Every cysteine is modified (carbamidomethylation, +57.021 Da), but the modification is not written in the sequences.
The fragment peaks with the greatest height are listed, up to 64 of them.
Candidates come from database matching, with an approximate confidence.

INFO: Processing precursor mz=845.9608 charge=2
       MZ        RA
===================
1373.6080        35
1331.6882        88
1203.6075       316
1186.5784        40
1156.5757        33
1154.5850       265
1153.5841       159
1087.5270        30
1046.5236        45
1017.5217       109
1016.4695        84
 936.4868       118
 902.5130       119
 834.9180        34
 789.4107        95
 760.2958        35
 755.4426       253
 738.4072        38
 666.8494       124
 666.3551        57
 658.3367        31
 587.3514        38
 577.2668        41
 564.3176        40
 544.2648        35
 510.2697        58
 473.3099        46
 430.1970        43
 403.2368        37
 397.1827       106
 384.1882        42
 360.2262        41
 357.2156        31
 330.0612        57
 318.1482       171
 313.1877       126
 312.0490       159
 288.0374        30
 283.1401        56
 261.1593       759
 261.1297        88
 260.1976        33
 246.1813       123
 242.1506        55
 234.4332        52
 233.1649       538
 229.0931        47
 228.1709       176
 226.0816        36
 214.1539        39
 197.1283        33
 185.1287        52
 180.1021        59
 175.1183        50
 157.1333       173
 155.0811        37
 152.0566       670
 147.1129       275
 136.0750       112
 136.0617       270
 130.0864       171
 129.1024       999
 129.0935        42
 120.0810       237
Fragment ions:
m/z 120.0810: imm F
m/z 129.1024: y1-H2O+
m/z 130.0864: y1-NH3+
m/z 147.1129: y1+
m/z 228.1709: y2-H2O+
m/z 229.0931: internal-NN
m/z 233.1649: a2+
m/z 246.1813: y2+
m/z 261.1593: b2+
m/z 283.1401: internal-PAN
m/z 360.2262: b3+
m/z 397.1827: internal-PANN
m/z 430.1970: internal-KGED
m/z 473.3099: y4+
m/z 510.2697: internal-PANNI
m/z 587.3514: y5+
m/z 666.3551: y12++
m/z 738.4072: y7-NH3+
m/z 755.4426: y7+
m/z 789.4107: b7+
m/z 902.5130: y8+
m/z 936.4868: b8+
m/z 1017.5217: y9+
m/z 1087.5270: b10-NH3+
m/z 1186.5784: y11-NH3+
m/z 1203.6075: y11+
m/z 1331.6882: y12+
Peptide call: LFVKGEDFPANNIVK (high, 99%)
Chemical formula: C79H123N19O22 | Precursor mass error: -1.2 ppm | Matched intensity: 59% | Cleavages seen: 10 of 14 | Source protein: Translocon-associated protein subunit alpha (SSR1, P43307) | Position in protein: 88-102 | Taxon: Homo sapiens

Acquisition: Sample organism: Homo sapiens. Conditions of this sample: material: lung tissue; clinical group: lung squamous cell carcinoma tumor; method: label-free LC-MS/MS, Q Exactive, basic reversed-phase fractionation; fraction: bRPLC fraction 05. Precursors were fragmented using HCD.